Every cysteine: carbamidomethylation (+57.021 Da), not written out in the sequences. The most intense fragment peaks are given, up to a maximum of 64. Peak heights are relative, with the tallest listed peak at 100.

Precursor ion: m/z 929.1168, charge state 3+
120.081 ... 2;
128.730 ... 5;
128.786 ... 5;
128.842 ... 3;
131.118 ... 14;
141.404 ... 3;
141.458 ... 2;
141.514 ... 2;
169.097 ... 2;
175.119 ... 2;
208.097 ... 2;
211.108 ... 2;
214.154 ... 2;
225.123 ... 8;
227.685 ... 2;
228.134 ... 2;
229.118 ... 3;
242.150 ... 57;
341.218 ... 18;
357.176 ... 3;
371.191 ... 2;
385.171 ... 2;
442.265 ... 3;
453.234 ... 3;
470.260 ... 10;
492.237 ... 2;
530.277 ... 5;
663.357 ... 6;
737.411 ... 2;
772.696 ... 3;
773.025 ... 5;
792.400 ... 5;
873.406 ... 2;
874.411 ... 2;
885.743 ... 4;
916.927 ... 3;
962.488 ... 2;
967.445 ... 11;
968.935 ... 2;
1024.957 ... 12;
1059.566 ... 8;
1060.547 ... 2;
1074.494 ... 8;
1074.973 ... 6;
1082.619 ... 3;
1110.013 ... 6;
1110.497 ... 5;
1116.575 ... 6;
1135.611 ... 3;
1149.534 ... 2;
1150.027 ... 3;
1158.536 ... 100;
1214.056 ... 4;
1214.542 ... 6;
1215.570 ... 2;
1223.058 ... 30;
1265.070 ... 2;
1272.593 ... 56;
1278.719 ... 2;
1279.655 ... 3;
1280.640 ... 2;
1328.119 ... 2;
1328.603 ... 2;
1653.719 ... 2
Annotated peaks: none
Leading candidate: no confident match
Observed mass: 2784.329 Da

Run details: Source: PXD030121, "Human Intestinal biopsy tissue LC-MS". Sample organism: Homo sapiens. Digest: trypsin. Fragment spectra were generated by HCD and measured on Orbitrap Exploris 480.